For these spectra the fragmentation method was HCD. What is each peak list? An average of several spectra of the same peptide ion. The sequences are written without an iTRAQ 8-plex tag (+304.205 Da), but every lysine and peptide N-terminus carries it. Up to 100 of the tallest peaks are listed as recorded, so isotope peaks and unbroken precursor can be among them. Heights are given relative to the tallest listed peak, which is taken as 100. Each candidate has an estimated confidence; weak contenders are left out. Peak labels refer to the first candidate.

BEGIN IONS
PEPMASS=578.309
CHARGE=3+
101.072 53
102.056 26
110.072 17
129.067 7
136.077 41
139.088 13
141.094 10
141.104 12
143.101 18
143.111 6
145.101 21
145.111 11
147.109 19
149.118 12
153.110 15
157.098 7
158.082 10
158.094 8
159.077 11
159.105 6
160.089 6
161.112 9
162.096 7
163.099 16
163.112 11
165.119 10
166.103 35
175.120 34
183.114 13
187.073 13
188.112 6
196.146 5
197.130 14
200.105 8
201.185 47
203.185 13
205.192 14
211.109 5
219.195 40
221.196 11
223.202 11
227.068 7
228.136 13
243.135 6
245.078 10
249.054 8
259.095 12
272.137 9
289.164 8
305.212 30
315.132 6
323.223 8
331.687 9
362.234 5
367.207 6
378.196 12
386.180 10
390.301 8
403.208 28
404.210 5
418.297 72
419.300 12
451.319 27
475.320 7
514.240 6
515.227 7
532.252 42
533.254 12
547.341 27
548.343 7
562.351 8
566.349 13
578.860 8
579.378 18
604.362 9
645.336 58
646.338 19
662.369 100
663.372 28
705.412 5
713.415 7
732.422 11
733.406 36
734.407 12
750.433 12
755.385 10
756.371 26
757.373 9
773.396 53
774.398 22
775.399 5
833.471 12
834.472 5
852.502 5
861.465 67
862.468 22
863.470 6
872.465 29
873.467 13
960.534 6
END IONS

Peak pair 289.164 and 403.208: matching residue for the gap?
Peak-to-peak difference 114.044; matches asparagine (N), residue mass 114.043.

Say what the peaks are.
| m/z | ion |
|---|---|
| 101.072 | immonium Q |
| 102.056 | immonium E |
| 158.094 | y(1)-NH3 |
| 159.077 | internal DA-CO |
| 175.120 | y(1) |
| 187.073 | internal DA |
| 200.105 | internal AQ |
| 227.068 | internal ED-H2O |
| 228.136 | internal QV |
| 243.135 | internal LE |
| 245.078 | internal ED |
| 272.137 | y(2)-NH3 |
| 289.164 | y(2) |
| 305.212 | whole tag |
| 315.132 | internal DAQ |
| 378.196 | y(6)-H2O²⁺ |
| 386.180 | y(3)-NH3 |
| 390.301 | a(1) |
| 403.208 | y(3) |
| 404.210 | y(3) 13C |
| 418.297 | b(1) |
| 419.300 | b(1) 13C |
| 514.240 | y(4)-H2O |
| 515.227 | y(4)-NH3 |
| 532.252 | y(4) |
| 533.254 | y(4) 13C |
| 547.341 | b(2) |
| 548.343 | b(2) 13C |
| 645.336 | y(5) |
| 646.338 | y(5) 13C |
| 662.369 | b(3) |
| 663.372 | b(3) 13C |
| 705.412 | a(4) |
| 733.406 | b(4) |
| 734.407 | b(4) 13C |
| 755.385 | y(6)-H2O |
| 756.371 | y(6)-NH3 |
| 757.373 | y(6)-NH3 13C |
| 773.396 | y(6) |
| 774.398 | y(6) 13C |
| 775.399 | y(6) 13C2 |
| 833.471 | a(5) |
| 834.472 | a(5) 13C |
| 861.465 | b(5) |
| 862.468 | b(5) 13C |
| 863.470 | b(5) 13C2 |
| 872.465 | y(7) |
| 873.467 | y(7) 13C |
| 960.534 | b(6) |

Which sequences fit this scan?
LEDAQVQLENNR
ID confidence: confident, 99%
Other possibilities: none found

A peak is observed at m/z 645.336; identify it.
m/z 645.336 is labelled y(5), which refers to the last 5 residues (LENNR), charge 1+.

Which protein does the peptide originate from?
Endoribonuclease YicC (yicC, P23839), residues 189 to 200.

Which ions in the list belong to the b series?
b1, b2, b3, b4, b5 and b6.

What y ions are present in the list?
y1, y2, y3, y4, y5, y6 and y7.